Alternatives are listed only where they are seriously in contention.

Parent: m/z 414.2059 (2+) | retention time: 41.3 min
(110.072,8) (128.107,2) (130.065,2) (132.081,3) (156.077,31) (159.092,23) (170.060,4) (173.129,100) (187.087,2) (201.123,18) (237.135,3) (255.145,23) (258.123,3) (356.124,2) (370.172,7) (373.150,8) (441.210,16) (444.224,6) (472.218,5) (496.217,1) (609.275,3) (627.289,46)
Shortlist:
  SLWADVH [99%]
Mods: none
Monoisotopic mass: 826.3974 Da
Precursor error: -0.1 ppm
Intensity explained: 93%
Protein: T-complex protein 10A homolog 1 (TCP10L, Q8TDR4)
Measured neutral mass: 826.397 Da
Ion assignments: 110.072 is H immonium, 156.077 is y1, 159.092 is W immonium, 173.129 is a2, 201.123 is b2, 237.135 is y2-H2O, 255.145 is y2, 258.123 is int(WA), 370.172 is y3, 373.150 is int(WAD), 441.210 is y4, 472.218 is int(WADV), 609.275 is y5-H2O, 627.289 is y5

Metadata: The sample material stems from Homo sapiens. Acquired with HCD fragmentation.